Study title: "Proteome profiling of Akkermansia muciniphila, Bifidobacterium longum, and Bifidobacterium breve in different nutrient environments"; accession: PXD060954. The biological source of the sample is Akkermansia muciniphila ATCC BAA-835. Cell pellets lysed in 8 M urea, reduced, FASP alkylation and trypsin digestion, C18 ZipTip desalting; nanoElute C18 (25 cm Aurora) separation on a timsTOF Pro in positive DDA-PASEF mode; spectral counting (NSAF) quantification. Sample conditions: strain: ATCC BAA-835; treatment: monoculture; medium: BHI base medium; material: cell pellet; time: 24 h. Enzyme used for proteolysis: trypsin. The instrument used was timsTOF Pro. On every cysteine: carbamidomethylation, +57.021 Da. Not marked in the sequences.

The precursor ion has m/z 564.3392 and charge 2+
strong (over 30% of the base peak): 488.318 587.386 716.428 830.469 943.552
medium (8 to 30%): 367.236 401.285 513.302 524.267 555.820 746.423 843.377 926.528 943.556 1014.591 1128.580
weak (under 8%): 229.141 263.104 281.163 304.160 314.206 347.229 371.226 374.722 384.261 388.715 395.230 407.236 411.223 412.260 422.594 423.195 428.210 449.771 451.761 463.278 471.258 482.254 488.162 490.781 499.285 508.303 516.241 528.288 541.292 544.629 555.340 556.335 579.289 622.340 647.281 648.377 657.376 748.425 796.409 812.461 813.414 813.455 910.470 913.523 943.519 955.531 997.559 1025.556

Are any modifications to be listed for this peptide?
No, none.

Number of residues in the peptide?
It has 10 residues.

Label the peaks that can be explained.
y3 401.285
y4 488.318
y5 587.386
y6 716.428
y7 830.469
y8 943.556
y9 1014.591
b5 541.292
y3-NH3 384.261
y7-H2O 812.461
y8-NH3 926.528
y8-H2O++ 463.278
y9-NH3 997.559
y9-NH3++ 499.285
b4-NH3 395.230
b5-NH3 524.267
a5 513.302
precursor-H2O++ 555.340
internal SLI 314.206
internal ALNE 428.210

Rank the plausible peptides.
LALNEVSLIR 0.99

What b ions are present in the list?
b5.